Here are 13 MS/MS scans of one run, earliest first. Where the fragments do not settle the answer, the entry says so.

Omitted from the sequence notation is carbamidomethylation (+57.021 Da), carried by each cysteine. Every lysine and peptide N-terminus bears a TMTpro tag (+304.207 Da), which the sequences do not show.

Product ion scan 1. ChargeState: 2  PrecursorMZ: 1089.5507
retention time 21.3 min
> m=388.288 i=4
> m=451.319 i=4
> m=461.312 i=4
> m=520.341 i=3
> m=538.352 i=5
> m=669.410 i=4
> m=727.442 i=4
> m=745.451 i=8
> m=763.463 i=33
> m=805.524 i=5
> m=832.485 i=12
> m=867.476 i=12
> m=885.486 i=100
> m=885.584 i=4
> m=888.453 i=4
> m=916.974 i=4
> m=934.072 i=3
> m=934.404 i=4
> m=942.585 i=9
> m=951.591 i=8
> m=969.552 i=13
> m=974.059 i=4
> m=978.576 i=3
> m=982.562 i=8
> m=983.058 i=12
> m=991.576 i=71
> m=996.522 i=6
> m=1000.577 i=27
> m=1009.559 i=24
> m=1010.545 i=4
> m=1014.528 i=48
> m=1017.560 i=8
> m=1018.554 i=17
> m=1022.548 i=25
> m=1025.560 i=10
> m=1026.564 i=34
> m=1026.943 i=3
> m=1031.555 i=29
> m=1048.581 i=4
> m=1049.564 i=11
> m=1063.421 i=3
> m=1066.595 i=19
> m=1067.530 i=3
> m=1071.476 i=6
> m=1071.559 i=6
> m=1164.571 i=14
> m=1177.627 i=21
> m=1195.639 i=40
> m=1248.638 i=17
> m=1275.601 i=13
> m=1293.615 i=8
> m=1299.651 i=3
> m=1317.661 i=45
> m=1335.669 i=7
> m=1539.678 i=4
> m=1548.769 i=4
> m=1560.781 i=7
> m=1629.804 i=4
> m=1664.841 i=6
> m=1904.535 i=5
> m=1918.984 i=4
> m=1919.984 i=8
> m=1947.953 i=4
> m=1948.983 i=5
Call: RAHTDEPHS[+79.9663]PQSK
Match confidence: moderate, 80%
Alternatives: RAHTDEPHSPQS[+79.9663]K - very low, 20%
Positional isomers that this scan does not fully resolve.
Annotated peaks under the best match: y1 = 451.32, y2 = 538.35, y4 = 763.46, y7 = 1164.57, y8 = 1293.62, b1 = 461.31, b3 = 669.41, b5 = 885.49, b6 = 1014.53, b8 = 1248.64, y2-H2O = 520.34, y4-H2O = 745.45, y5-H3PO4 = 832.49, y7-H3PO4 = 1066.60, y8-H3PO4 = 1195.64, y8-H2O = 1275.60, y11-H3PO4 = 1548.77, b5-H2O = 867.48, b6-H2O = 996.52, b9-H3PO4 = 1317.66, b12-H3PO4 = 1629.80

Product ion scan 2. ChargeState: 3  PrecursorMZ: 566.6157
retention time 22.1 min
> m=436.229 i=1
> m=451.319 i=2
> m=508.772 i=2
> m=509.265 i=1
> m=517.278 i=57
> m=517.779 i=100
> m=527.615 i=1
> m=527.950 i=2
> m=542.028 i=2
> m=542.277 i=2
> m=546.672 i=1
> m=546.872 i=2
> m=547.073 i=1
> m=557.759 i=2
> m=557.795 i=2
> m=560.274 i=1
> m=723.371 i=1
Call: SENSRSS[+79.9663]DK
Match confidence: very low, 10%
Alternatives: SENSRS[+79.9663]SDK - very low, 10%; S[+79.9663]ENSRSSDK - very low, 10%; SENS[+79.9663]RSSDK - very low, 5%
Positional isomers that this scan does not fully resolve.
Annotated peaks under the best match: y1 = 451.32

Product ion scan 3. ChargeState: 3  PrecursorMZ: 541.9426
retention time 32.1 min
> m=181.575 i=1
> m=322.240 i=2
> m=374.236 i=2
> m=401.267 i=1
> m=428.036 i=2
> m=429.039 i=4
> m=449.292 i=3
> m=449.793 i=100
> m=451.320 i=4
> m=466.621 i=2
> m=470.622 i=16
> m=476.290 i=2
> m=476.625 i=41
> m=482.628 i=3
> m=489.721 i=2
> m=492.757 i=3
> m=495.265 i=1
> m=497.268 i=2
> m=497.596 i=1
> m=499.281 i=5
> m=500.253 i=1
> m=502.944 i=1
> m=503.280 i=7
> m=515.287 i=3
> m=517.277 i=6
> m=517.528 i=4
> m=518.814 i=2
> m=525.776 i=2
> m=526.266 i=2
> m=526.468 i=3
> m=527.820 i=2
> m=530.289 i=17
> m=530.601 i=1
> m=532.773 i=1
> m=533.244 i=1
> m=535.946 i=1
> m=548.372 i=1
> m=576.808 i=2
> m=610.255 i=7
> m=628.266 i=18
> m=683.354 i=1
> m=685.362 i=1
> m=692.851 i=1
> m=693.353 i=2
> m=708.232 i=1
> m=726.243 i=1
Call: S[+79.9663]SS[+79.9663]PPPRK
Match confidence: moderate, 80%
Alternatives: S[+79.9663]S[+79.9663]SPPPRK - very low, 15%
Positional isomers that this scan does not fully resolve.
Annotated peaks under the best match: y1 = 451.32, y4^2 = 401.27, y5^2 = 449.79, y7^2 = 576.81, b3 = 726.24, y7-H3PO4^2 = 527.82, b3-H3PO4 = 628.27, b3-H2O = 708.23

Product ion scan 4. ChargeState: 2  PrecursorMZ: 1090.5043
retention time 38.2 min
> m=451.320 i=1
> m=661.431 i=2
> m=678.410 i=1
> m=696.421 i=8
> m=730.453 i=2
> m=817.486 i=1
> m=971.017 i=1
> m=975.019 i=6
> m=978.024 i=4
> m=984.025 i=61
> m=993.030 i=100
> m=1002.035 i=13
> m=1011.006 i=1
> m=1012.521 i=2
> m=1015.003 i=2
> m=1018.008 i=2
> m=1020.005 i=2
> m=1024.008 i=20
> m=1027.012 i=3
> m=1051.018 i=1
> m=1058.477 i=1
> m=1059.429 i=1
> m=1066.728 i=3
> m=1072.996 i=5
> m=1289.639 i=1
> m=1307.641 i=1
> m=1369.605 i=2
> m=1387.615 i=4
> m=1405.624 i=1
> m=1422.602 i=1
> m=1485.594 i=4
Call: SRISS[+79.9663]PSS[+79.9663]SSSSDK
Match confidence: very low, 10%
Alternatives: SRISS[+79.9663]PSSSSSS[+79.9663]DK - very low, 10%; SRISS[+79.9663]PSSSS[+79.9663]SSDK - very low, 5%; SRISS[+79.9663]PSSS[+79.9663]SSSDK - very low, 5%
Positional isomers that this scan does not fully resolve.
Annotated peaks under the best match: y1 = 451.32, b3 = 661.43, b6 = 1012.52, b4-H2O = 730.45, b5-H3PO4 = 817.49, b10-H2O = 1422.60

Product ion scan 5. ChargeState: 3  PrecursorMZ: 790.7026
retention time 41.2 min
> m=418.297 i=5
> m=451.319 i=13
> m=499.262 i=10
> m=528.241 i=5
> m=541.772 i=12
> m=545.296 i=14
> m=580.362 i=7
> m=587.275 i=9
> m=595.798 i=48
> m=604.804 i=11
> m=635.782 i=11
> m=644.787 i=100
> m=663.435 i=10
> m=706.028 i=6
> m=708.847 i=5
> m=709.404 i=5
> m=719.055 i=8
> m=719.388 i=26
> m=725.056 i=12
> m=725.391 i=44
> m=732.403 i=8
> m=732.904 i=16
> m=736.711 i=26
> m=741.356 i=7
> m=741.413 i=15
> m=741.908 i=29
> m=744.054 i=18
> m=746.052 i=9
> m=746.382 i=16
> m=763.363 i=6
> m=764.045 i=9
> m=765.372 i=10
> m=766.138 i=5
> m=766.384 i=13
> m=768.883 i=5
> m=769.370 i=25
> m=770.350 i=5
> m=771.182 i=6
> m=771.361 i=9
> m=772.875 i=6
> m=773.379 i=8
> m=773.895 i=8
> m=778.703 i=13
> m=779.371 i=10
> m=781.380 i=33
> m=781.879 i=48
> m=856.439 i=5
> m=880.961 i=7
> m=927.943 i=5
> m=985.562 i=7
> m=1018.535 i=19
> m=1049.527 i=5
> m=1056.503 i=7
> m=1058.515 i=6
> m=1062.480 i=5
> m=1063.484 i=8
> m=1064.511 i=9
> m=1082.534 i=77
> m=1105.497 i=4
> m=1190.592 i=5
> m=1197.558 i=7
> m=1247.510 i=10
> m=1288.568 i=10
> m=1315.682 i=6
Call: GRS[+79.9663]CTQVDPEM[+15.9949]EEK
Match confidence: low, 50%
Alternatives: GRSCT[+79.9663]QVDPEM[+15.9949]EEK - low, 45%
Positional isomers that this scan does not fully resolve.
Annotated peaks under the best match: y1 = 451.32, y2 = 580.36, y3 = 709.40, y4 = 856.44, y6 = 1082.53, y6^2 = 541.77, y7 = 1197.56, b7^2 = 587.28, b8 = 1288.57, b8^2 = 644.79, y6-CH4SO = 1018.54, b8-H3PO4 = 1190.59, b8-H3PO4^2 = 595.80, b8-H2O^2 = 635.78, b10-H3PO4^2 = 708.85, parent-CH4SO^3 = 769.37

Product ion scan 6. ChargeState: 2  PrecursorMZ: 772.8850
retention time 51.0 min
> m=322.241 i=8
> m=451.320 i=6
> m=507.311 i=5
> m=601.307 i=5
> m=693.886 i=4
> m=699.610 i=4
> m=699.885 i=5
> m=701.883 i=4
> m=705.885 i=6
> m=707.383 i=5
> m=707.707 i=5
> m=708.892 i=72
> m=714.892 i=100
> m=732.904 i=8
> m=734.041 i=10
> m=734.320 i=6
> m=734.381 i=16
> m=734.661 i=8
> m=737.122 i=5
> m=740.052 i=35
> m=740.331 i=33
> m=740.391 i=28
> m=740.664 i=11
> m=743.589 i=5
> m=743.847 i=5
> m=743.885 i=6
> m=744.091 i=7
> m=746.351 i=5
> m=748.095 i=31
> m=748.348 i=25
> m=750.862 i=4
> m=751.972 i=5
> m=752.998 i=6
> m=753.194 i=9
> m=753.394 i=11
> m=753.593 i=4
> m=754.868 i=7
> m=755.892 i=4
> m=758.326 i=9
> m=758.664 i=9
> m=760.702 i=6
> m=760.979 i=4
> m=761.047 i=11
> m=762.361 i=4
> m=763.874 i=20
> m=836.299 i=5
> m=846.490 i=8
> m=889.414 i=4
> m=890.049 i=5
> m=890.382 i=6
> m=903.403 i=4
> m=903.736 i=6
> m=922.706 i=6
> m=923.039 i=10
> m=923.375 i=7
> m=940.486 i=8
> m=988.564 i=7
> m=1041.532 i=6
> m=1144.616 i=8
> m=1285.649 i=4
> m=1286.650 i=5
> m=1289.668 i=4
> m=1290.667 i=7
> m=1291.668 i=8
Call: TTPIEAASS[+79.9663]GAR
Match confidence: low, 50%
Alternatives: TTPIEAAS[+79.9663]SGAR - very low, 35%
Positional isomers that this scan does not fully resolve.
Annotated peaks under the best match: b2 = 507.31, b5 = 846.49, b7 = 988.56, y7-H3PO4 = 601.31, y10-H3PO4 = 940.49, y11-H3PO4 = 1041.53, b9-H3PO4 = 1144.62, parent-H2O^2 = 763.87

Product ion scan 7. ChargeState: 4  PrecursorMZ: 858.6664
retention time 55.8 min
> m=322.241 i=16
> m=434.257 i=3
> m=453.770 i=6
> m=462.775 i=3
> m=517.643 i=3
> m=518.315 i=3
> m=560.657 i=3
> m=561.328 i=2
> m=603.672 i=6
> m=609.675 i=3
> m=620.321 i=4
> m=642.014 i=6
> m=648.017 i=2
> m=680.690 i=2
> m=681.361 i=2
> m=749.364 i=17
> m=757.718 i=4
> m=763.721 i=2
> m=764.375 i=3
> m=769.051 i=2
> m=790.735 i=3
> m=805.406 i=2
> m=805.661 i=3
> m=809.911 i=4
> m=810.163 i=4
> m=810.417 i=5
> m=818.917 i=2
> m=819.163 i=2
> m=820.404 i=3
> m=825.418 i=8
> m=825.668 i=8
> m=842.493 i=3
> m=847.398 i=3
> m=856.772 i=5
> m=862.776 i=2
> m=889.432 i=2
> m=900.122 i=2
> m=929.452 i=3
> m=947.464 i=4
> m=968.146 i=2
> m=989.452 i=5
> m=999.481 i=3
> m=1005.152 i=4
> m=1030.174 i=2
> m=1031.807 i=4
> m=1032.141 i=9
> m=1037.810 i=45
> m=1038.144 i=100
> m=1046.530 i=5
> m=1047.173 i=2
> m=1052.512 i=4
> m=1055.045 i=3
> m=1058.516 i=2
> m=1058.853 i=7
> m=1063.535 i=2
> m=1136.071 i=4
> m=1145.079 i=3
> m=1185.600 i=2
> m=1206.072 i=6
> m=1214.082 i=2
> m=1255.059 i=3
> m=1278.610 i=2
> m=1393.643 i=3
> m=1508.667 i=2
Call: no reliable match

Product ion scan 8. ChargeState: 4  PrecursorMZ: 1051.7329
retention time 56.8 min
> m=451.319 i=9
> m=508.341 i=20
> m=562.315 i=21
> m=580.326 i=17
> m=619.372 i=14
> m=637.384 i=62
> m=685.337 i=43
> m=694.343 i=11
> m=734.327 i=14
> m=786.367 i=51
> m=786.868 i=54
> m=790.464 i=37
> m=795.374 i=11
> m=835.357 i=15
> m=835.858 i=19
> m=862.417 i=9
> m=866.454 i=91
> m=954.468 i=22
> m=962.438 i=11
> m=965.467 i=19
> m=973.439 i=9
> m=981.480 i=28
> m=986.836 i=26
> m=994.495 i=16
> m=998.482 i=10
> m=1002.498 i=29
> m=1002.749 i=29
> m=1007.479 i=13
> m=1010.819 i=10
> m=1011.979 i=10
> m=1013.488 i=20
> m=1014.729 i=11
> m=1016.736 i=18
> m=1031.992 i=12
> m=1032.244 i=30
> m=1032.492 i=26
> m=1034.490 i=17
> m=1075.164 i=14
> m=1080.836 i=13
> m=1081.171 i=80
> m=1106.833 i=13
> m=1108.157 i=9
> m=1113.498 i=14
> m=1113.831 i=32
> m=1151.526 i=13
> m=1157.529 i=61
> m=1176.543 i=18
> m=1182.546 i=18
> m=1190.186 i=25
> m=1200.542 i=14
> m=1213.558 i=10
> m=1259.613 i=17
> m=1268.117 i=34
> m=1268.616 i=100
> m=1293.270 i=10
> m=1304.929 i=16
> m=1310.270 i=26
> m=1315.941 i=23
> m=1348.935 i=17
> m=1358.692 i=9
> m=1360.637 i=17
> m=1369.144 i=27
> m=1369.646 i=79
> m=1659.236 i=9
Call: SSTPLPTVSSSAENTRQNGSNDSDRYS[+79.9663]DNDEGK
Match confidence: high, 85%
Intensity explained: 53%
Bond coverage: 9 of 32
Annotated peaks: y1 = 451.32, y2 = 508.34, y3 = 637.38, y5 = 866.45, y6 = 981.48, y9^2 = 734.33, y11^2 = 835.36, b3 = 580.33, b5 = 790.46, b22^2 = 1268.12, b24^2 = 1369.14, b27^3 = 1075.16, b28^3 = 1113.50, y3-H2O = 619.37, y8-H3PO4 = 1213.56, y9-H3PO4^2 = 685.34, y11-H3PO4^2 = 786.37, b3-H2O = 562.32, b22-NH3^2 = 1259.61, b24-NH3^2 = 1360.64, y11-H3PO4^2 isotope = 786.87, y11^2 isotope = 835.86, b28^3 isotope = 1113.83, b22^2 isotope = 1268.62, b24^2 isotope = 1369.65

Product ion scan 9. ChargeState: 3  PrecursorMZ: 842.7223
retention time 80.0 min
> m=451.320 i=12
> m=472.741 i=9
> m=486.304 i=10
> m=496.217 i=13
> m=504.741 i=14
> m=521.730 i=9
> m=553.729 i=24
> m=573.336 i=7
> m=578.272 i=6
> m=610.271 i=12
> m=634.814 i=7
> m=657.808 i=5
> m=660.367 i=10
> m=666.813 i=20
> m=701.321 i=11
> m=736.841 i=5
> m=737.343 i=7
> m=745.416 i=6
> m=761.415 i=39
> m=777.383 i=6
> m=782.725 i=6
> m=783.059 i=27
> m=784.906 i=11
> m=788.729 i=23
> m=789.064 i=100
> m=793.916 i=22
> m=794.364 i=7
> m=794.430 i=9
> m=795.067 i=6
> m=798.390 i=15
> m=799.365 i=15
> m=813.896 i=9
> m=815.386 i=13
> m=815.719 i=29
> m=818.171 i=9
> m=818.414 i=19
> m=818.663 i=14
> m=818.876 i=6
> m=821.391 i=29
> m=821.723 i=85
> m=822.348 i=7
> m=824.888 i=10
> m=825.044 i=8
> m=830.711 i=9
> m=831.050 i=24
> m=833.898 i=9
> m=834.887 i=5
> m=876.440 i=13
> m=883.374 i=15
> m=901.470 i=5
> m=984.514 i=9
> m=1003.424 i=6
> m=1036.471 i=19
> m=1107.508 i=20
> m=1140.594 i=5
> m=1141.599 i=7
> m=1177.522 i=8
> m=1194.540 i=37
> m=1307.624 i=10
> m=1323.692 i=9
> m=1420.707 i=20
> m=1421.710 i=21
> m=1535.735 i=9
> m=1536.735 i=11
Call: TRS[+79.9663]M[+15.9949]DDLLSACDTSSPLTR
Match confidence: low, 55%
Alternatives: T[+79.9663]RSM[+15.9949]DDLLSACDTSSPLTR - low, 45%
Positional isomers that this scan does not fully resolve.
Annotated peaks under the best match: y4 = 486.30, y5 = 573.34, y6 = 660.37, y7 = 761.42, y8 = 876.44, y9 = 1036.47, y10 = 1107.51, y11 = 1194.54, y12 = 1307.62, y13 = 1420.71, y14 = 1535.74, b5^2 = 496.22, b6^2 = 553.73, b7^2 = 610.27, b8^2 = 666.81, b12^2 = 883.37, y11-NH3 = 1177.52, b6-H3PO4^2 = 504.74, b8-H2O^2 = 657.81, b9-H2O^2 = 701.32, b10-H2O^2 = 736.84, parent-CH4SO^3 = 821.39, b10-H2O^2 isotope = 737.34, y13 isotope = 1421.71, y14 isotope = 1536.74

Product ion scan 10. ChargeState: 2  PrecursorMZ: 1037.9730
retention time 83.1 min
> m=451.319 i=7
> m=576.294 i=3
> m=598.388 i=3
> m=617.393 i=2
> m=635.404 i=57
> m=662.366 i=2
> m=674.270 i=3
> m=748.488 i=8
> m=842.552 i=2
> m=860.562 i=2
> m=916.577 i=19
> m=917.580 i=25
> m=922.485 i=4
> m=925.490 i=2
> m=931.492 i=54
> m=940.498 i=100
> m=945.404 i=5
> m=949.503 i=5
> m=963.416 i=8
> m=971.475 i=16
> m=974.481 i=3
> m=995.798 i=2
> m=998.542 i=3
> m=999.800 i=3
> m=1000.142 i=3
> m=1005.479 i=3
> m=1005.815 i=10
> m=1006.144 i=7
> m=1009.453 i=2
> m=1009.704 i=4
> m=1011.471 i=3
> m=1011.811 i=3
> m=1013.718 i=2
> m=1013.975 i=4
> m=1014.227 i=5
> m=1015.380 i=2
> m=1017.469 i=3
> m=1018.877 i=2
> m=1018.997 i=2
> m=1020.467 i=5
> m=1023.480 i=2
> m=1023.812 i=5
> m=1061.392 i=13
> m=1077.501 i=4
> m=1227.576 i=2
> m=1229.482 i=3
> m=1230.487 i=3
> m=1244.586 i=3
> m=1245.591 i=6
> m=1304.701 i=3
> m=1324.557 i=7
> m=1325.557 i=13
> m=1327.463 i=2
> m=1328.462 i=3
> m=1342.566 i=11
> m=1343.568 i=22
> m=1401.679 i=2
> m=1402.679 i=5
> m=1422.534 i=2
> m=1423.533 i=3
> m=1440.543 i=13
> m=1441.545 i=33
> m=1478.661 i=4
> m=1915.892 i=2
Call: S[+79.9663]SDTCGS[+79.9663]PALPSK
Match confidence: low, 60%
Alternatives: SS[+79.9663]DTCGS[+79.9663]PALPSK - very low, 25%
Positional isomers that this scan does not fully resolve.
Annotated peaks under the best match: y1 = 451.32, y3 = 635.40, y4 = 748.49, y6 = 916.58, y10 = 1401.68, b3 = 674.27, b9 = 1327.46, b10 = 1440.54, y3-H2O = 617.39, b3-H3PO4 = 576.29, b7-H3PO4 = 1061.39, b9-H3PO4 = 1229.48, b10-H3PO4 = 1342.57, b10-H2O = 1422.53, b9-H3PO4 isotope = 1230.49, b10-H2O isotope = 1423.53

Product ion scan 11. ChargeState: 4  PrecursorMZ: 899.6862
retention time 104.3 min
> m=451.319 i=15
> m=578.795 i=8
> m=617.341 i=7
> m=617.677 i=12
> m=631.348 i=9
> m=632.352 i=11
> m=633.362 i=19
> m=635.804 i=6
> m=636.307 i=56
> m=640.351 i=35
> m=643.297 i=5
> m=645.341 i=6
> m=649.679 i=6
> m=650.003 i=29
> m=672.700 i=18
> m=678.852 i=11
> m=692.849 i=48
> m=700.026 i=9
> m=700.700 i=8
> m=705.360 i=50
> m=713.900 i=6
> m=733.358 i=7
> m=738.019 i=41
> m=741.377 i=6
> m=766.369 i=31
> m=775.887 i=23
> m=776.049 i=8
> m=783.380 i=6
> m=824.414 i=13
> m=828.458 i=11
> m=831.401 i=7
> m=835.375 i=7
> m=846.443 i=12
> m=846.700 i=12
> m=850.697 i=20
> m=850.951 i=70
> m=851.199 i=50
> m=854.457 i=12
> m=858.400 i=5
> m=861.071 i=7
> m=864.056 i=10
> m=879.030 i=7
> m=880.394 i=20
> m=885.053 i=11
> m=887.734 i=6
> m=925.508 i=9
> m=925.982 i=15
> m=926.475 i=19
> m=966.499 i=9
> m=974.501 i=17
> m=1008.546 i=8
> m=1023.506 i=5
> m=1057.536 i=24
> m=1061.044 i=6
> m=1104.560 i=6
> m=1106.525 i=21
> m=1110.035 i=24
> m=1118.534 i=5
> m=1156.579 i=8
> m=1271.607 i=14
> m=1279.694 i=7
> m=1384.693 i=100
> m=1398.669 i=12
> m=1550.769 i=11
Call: no reliable match

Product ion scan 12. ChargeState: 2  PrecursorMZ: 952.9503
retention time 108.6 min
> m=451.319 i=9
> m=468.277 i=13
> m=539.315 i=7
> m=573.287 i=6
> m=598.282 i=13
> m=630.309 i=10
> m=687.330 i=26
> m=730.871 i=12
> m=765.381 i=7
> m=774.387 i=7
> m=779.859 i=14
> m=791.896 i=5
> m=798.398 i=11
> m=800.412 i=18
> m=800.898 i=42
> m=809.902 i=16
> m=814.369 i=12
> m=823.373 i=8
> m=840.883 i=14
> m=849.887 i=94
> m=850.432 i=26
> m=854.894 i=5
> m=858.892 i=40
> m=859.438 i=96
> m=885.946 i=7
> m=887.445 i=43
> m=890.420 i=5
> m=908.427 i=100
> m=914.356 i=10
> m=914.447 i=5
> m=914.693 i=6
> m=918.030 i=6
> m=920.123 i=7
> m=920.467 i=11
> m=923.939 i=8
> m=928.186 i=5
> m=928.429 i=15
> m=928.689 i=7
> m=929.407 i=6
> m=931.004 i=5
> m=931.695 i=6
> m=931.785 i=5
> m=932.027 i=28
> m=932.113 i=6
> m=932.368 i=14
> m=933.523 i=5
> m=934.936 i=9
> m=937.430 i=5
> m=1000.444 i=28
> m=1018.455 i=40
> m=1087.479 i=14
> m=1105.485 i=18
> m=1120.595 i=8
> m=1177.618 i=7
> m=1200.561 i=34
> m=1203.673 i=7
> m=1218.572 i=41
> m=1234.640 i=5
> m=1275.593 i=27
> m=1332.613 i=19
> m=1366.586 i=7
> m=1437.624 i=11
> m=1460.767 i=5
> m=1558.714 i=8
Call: YAS[+79.9663]GPSASLGGPESAVA
Match confidence: high, 85%
Alternatives: YASGPS[+79.9663]ASLGGPESAVA - very low, 10%
Positional isomers that this scan does not fully resolve.
Intensity explained: 36%
Bond coverage: 8 of 16
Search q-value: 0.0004
Annotated peaks under the best match: y6 = 573.29, y7 = 630.31, y8 = 687.33, y9 = 800.41, y10 = 887.45, y15 = 1366.59, y16 = 1437.62, b1 = 468.28, b2 = 539.32, b7 = 1018.46, b8 = 1105.49, b9 = 1218.57, b10 = 1275.59, b11 = 1332.61, b13 = 1558.71, b6-H2O = 929.41, b7-H2O = 1000.44, b8-H2O = 1087.48, b9-H3PO4 = 1120.60, b9-H2O = 1200.56, b10-H3PO4 = 1177.62, b11-H3PO4 = 1234.64

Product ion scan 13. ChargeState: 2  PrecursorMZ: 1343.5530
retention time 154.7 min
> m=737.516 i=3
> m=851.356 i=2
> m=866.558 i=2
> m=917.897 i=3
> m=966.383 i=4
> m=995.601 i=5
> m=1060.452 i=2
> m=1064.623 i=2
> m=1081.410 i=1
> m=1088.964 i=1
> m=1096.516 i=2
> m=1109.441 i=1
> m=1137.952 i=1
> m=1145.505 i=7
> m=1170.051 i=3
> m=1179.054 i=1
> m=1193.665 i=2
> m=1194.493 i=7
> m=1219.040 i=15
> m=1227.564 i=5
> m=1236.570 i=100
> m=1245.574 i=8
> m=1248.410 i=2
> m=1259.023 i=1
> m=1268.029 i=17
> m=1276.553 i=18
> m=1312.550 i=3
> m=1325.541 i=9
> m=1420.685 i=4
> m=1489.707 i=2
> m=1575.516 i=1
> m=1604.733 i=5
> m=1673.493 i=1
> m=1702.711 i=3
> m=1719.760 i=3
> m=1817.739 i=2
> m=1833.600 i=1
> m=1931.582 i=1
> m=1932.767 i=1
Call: no reliable match

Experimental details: Derived from Mus musculus. The study asks how the Parkinson's disease-linked LRRK2 G2019S variant, and a kinase-dead D1994A mutant, change LRRK2 substrate phosphorylation in mouse bone marrow-derived macrophages after lysosomal damage. Wild-type and mutant macrophages, untreated or treated with LLOMe, were compared by TMTpro 16-plex proteomics and phosphoproteomics with four replicates per condition. The sample: material: bone marrow-derived macrophages. The proteins had been digested by trypsin. Instrument: Orbitrap Eclipse (fragmentation by CID).